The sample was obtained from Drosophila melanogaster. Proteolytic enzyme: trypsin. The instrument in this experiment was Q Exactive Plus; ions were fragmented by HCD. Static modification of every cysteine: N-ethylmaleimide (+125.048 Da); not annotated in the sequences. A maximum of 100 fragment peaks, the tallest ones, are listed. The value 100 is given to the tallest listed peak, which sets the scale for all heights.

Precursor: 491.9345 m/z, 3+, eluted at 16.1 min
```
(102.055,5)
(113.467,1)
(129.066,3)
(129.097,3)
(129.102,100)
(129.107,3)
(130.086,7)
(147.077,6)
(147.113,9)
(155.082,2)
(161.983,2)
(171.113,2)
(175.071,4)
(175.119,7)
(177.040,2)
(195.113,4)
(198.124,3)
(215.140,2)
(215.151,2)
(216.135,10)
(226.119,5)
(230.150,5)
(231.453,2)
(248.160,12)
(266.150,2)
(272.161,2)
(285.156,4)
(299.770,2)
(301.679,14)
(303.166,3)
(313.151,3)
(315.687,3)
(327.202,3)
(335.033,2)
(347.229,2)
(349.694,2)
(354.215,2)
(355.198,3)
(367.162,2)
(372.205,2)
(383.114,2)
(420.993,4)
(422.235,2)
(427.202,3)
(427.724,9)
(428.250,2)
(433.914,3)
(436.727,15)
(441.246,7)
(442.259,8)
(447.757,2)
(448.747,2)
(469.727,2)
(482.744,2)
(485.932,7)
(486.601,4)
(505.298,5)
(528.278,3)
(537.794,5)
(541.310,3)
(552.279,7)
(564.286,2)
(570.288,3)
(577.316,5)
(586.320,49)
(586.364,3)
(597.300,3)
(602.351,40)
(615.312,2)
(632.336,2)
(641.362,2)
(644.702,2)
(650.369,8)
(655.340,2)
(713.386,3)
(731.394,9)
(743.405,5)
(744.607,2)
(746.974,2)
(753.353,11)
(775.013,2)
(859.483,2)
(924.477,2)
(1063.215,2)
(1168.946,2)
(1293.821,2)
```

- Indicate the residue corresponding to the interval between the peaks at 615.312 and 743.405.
  The difference is 128.093, which corresponds to lysine (K), residue mass 128.095.

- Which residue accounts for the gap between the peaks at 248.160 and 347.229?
  The step is 99.069; valine (V) has residue mass 99.068 and matches it.

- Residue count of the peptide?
  The peptide is 15 residues long.

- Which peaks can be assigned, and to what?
  Imm-E	102.055
GA internal	129.066
y1-18	129.102
y1-17	130.086
a2	147.077
y1	147.113
PG internal	155.082
AV internal	171.113
b2	175.071
SK-18 internal	198.124
SK internal	216.135
PGA internal	226.119
y2-18	230.150
y2	248.160
AVT internal	272.161
b3-18	285.156
y6^2+	301.679
b3	303.166
PGAS internal	313.151
y3	347.229
KPGA internal	354.215
KEP internal	355.198
b8^2+	372.205
b9-18^2+	427.724
y13^3+	433.914
b9^2+	436.727
PGASK internal	441.246
precursor-18^3+	485.932
y5	505.298
b6	528.278
y11^2+	537.794
b12^2+	564.286
PGASKE internal	570.288
y12-18^2+	577.316
y12^2+	586.320
b7-18	597.300
y6	602.351
b7	615.312
y13-18^2+	641.362
y13^2+	650.369
b14-18^2+	655.340
y7-18	713.386
y7	731.394
b8	743.405
y8	859.483

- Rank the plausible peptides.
  SSKPGASKEPSAVTK
Match probability: 0.99
Close rivals: none